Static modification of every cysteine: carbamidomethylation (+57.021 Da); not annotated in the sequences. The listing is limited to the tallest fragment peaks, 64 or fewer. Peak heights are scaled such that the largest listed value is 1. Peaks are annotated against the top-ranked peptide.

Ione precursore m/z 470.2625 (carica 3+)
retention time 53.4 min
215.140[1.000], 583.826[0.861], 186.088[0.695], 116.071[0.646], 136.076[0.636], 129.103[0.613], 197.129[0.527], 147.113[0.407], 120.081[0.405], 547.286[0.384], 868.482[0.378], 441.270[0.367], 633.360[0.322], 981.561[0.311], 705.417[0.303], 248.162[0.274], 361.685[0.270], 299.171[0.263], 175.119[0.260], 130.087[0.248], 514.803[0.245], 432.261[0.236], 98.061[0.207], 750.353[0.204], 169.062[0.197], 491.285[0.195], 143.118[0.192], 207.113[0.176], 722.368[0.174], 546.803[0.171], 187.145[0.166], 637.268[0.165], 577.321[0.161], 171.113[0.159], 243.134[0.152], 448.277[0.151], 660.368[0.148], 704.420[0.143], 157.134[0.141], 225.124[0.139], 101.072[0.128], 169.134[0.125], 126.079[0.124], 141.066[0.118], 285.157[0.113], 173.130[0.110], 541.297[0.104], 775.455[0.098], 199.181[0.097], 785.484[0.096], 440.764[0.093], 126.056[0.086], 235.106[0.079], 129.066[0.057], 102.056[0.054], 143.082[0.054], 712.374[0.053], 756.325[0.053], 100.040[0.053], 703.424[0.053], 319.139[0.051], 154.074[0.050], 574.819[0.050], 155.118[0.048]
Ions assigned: y1 +K at 147.113, y2 +T at 248.162, y4 +SL at 448.277, y5 +E at 577.321, y6 +K at 705.417, y7 +Y at 868.482, y8 +L at 981.561, y8++ at 491.285, y10++ +GQ at 583.826, y11++ +V at 633.360, b2 +(ac)-TV at 243.134, b5 +GQL at 541.297, y1-H2O at 129.103, y1-NH3 at 130.087, y9-NH3++ at 546.803, y10-H2O++ at 574.819, b2-H2O at 225.124, a1 at 116.071, a2 at 215.140, int GQ at 186.088, int VGQ at 285.157, int GQL at 299.171, Imm-Q at 101.072, Imm-E at 102.056, Imm-Y at 136.076
Leading candidate: (ac)-TVGQLYKESLTK - 75%; or another sequence or form - 25%
Neutral mass: 1407.766 Da

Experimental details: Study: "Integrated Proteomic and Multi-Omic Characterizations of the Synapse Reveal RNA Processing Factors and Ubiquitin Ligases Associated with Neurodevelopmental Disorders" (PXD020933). Species in the dataset: Homo sapiens and Mus musculus. Digestion: trypsin. The mass spectrometer used was Q Exactive, with HCD as the fragmentation method.